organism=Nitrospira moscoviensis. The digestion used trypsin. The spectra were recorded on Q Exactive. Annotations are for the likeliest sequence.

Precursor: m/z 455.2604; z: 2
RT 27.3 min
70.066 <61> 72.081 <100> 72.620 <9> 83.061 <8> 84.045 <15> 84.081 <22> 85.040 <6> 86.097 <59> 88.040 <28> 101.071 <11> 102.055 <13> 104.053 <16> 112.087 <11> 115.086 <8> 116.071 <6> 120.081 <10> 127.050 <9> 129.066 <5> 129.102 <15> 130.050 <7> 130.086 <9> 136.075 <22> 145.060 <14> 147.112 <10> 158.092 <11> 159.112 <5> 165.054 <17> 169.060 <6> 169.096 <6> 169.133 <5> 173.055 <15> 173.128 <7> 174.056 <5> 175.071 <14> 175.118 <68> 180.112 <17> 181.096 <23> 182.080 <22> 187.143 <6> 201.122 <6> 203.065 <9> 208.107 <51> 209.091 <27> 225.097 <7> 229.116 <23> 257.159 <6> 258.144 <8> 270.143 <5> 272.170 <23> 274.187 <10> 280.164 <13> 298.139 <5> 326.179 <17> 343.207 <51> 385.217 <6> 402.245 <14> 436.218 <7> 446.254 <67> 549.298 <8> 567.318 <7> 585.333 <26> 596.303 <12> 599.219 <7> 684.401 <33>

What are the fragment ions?
m/z 175.12: y1
m/z 343.21: y3
m/z 585.33: y5
m/z 684.40: y6
m/z 158.09: y1-NH3
m/z 326.18: y3-NH3
m/z 208.11: b2-H2O
m/z 209.09: b2-NH3
m/z 436.22: b4-H2O
m/z 549.30: b5-H2O
m/z 101.07: a1
m/z 446.25: prec-H2O 2+
m/z 169.10: internal PA
m/z 201.12: internal VE-CO
m/z 229.12: internal VE
m/z 70.07: imm. P
m/z 72.08: imm. V
m/z 84.05: imm. E-H2O
m/z 86.10: imm. L/I
m/z 102.06: imm. E
m/z 112.09: imm. R-NH3

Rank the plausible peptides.
QPVELPAR (98%)

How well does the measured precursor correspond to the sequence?
Calculation gives m/z 455.2613, hence an error of -1.9 ppm.

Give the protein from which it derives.
Uncharacterized protein (NITMOv2_0482, A0A0K2G7J4), residues 96 to 103.

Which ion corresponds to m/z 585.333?
The peak at m/z 585.333 is y5: the last 5 residues (ELPAR), charge 1+.

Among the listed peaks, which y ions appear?
y1, y3, y5 and y6.